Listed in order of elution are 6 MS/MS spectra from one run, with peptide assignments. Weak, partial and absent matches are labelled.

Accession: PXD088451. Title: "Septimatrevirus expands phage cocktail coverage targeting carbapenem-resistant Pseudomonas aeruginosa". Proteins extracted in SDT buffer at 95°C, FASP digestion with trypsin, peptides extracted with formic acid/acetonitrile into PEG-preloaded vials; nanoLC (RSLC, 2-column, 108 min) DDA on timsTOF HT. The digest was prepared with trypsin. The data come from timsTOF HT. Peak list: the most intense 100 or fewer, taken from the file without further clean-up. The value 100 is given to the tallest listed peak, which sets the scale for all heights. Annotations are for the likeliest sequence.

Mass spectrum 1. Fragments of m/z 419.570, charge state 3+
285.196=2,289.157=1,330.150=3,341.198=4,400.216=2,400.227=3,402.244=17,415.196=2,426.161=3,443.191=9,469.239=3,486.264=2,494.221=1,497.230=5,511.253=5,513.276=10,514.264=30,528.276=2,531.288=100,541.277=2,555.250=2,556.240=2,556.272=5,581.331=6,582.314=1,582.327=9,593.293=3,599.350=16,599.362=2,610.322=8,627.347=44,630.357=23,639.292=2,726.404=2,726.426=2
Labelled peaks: 285.196: b2, 289.157: y2, 400.216: b3, 402.244: y3, 415.196: internal K(+57.02)DN, 486.264: a4, 497.230: b4-NH3, 513.276: y4-H2O, 514.264: b4, 528.276: internal K(+57.02)DNL, 531.288: y4, 599.350: a5, 610.322: b5-NH3, 627.347: b5, 630.357: y5, 726.404: b6
Putative peptide: VK(+57.02)DNLVELNR, low or (+57.02)-VKDNLVELNR, very low

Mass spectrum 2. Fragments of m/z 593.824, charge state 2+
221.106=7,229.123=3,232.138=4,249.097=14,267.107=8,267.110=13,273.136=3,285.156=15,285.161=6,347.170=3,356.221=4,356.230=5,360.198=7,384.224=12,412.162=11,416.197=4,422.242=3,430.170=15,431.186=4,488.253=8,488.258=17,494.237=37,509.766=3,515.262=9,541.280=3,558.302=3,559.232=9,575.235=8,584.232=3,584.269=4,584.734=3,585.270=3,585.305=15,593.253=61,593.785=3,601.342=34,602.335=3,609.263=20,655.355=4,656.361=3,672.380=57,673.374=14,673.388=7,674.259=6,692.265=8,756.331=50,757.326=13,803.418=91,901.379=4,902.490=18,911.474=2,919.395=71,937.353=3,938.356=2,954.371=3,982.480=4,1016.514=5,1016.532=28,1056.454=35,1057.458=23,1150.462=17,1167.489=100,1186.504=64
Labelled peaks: 232.138: y2, 285.156: b3, 356.230: a4, 360.198: y3, 384.224: b4, 416.197: internal NVMA, 488.258: y4, 515.262: b5, 558.302: y10++, 585.305: precursor-NH3++, 601.342: y5, 655.355: y6-NH3, 656.361: y6-NH3 M+1, 672.380: y6, 673.388: y6 M+1, 803.418: y7, 902.490: y8, 1016.532: y9
Putative peptide: AVNVMALQQGR, high
Theoretical neutral mass: 1185.6288 Da
Intensity explained: 33%
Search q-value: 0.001
Cleavage: one end was not made by the enzyme

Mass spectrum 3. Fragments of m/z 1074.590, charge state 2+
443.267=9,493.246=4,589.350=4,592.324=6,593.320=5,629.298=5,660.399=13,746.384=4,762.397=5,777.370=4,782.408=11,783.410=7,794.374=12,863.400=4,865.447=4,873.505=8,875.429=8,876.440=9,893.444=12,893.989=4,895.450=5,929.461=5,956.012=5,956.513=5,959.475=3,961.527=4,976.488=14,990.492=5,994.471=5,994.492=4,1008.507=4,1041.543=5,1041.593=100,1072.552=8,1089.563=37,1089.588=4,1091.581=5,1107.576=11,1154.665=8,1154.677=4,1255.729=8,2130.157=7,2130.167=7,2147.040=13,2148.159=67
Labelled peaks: 443.267: b4-H2O, 589.350: y5, 592.324: b5, 660.399: y6, 794.374: b7, 865.447: a8, 873.505: y9, 875.429: b8-H2O, 876.440: b8-H2O M+1, 893.444: b8, 893.989: y18++, 976.488: b9-H2O, 994.492: b9, 1041.593: y11, 1089.563: b10-H2O, 1107.576: b10, 1154.677: y12, 1255.729: y13, 2148.159: precursor
Putative peptide: IFTVMSDVTIPAGGVATIDIK, fairly high
Theoretical neutral mass: 2147.1548 Da
Intensity explained: 69%
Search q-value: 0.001
Cleavage: one end was not made by the enzyme

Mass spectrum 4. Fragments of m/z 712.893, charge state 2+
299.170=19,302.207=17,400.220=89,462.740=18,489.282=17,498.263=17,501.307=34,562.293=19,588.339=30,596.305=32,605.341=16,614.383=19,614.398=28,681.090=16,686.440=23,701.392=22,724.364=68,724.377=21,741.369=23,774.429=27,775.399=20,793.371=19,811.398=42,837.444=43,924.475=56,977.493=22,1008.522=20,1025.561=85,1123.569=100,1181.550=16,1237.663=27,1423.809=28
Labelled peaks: 299.170: b3, 302.207: y3, 400.220: b4, 501.307: y5, 596.305: internal PDQALA, 614.383: y6, 793.371: b8-H2O, 811.398: b8, 924.475: b9, 977.493: b10-H2O, 1008.522: y10-NH3, 1025.561: y10, 1123.569: b11
Putative peptide: GQITPDQALAQIGL, fairly high
Theoretical neutral mass: 1423.7671 Da
Intensity explained: 54%
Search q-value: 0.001
Cleavage: one end was not made by the enzyme

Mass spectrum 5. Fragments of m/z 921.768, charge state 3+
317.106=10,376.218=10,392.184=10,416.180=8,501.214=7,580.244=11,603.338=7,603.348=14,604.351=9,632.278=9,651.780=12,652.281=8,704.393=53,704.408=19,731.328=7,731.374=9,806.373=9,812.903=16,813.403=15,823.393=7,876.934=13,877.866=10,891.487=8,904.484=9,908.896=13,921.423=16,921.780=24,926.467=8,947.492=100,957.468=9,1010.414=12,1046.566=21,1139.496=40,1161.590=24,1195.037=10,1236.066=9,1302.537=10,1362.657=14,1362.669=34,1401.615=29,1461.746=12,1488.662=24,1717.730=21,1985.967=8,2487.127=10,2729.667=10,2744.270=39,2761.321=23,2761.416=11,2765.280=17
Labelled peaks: 376.218: y4, 392.184: b3, 416.180: internal VSND, 603.348: y6, 604.351: y6 M+1, 704.393: y7, 731.374: y14++, 812.903: y15++, 813.403: y15++ M+1, 876.934: y16++, 947.492: y9, 1046.566: y10, 1139.496: b9, 1161.590: y11, 1302.537: b10, 1362.669: y13, 1401.615: b11, 1461.746: y14, 1488.662: b12, 1717.730: b14, 2487.127: y22
Putative peptide: YIDFDDELQYVSNDVGWTNLGATK, high
Theoretical neutral mass: 2762.2712 Da
Intensity explained: 58%
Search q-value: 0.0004
Cleavage: one end was not made by the enzyme

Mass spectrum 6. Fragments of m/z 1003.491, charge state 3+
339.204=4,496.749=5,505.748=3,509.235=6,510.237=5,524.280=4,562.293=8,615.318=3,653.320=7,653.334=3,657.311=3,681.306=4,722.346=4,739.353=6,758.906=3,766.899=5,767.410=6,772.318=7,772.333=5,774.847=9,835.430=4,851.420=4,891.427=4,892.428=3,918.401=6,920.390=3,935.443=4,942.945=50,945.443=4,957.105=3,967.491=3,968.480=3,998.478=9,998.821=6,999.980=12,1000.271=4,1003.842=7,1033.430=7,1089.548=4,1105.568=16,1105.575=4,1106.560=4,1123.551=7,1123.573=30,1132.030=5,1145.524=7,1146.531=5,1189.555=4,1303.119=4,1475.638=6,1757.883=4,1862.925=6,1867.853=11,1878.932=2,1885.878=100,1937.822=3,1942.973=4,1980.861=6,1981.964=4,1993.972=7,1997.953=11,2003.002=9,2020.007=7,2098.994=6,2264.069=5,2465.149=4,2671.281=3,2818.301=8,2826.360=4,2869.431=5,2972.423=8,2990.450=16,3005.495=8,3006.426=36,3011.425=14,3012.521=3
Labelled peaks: 339.204: internal PLQ, 615.318: b5-NH3, 653.320: internal PLQADQ, 657.311: y5, 681.306: y11++, 772.333: y6, 891.427: b7-H2O, 892.428: b7-H2O M+1, 999.980: y17++, 1033.430: y8, 1105.568: b9-H2O, 1123.573: b9, 1132.030: y19++, 1757.883: b15-H2O, 1862.925: b16, 1867.853: y16-H2O, 1885.878: y16, 1981.964: y17-NH3, 2671.281: b23
Putative peptide: QYINLNYTIPLQADQSLNFDFN(+0.98)GYR, medium or QYINLNYTIPLQADQSLN(+0.98)FDFNGYR, very low